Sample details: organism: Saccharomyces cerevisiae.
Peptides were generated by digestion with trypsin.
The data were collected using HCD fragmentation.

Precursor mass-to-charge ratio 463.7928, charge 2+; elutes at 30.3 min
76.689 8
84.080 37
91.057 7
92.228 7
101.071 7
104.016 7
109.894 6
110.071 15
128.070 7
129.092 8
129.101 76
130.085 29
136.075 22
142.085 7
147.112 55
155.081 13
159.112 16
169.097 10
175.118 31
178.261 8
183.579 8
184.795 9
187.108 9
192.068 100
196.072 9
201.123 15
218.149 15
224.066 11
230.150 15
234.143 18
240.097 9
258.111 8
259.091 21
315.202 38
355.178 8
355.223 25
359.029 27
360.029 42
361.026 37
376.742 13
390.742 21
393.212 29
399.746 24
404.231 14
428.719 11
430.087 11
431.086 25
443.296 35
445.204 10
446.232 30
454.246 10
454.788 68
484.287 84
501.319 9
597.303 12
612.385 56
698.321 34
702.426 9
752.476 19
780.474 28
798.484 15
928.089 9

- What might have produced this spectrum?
  1. RLVDKPAK, very likely

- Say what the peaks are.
  484.287: b4+, 129.101: y1-H2O+, 454.788: precursor-H2O++, 612.385: b5+, 147.112: y1+, 315.202: y3+, 84.080: immonium K-NH3, 443.296: y4+, 130.085: y1-NH3+, 780.474: b7+, 355.223: b6++, 390.742: b7++, 752.476: y7-H2O+, 218.149: y2+, 201.123: y2-NH3+, 376.742: y7-H2O++

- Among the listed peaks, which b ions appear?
  b4, b5, b6 and b7.

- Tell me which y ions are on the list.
  y1, y2, y3 and y4.